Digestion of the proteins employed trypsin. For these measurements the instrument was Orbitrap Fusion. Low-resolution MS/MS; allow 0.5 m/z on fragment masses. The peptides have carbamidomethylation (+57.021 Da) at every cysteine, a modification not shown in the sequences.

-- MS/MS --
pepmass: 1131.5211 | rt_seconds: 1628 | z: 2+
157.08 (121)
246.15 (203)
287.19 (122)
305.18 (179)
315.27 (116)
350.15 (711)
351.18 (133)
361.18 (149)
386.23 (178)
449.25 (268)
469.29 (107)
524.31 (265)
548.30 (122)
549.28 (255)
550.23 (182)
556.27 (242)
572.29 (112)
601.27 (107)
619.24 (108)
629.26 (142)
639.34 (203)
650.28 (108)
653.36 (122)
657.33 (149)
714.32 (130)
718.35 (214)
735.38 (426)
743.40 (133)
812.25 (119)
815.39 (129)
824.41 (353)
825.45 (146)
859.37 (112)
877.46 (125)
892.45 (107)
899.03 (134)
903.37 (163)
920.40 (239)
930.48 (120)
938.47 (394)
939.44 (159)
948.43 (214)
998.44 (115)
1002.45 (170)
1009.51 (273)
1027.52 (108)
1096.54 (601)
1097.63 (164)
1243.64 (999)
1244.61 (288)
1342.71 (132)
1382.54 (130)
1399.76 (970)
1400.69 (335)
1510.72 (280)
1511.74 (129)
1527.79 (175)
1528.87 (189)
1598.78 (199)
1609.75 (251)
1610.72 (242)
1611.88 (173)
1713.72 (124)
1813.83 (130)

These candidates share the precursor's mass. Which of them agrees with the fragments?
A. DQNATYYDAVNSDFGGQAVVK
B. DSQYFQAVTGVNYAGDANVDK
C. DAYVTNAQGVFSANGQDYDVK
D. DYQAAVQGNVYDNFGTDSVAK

Selected: C, DAYVTNAQGVFSANGQDYDVK.

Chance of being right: 99%
Assigned peaks: y2 = 246.15; y3 = 361.18; y4 = 524.31; y5 = 639.34; y7 = 824.41; y8 = 938.47; y9 = 1009.51; y10 = 1096.54; y11 = 1243.64; y12 = 1342.71; y13 = 1399.76; y14 = 1527.79; y15 = 1598.78; y17 = 1813.83; b3 = 350.15; b4 = 449.25; b7 = 735.38; b9 = 920.40; y14-NH3 = 1510.72; b7-NH3 = 718.35; b9-NH3 = 903.37; b10-NH3 = 1002.45; a9 = 892.45; b3 iso1 = 351.18; y7 iso1 = 825.45; y8 iso1 = 939.44; y10 iso1 = 1097.63; y11 iso1 = 1244.61; y13 iso1 = 1400.69; y14-NH3 iso1 = 1511.74; y14 iso1 = 1528.87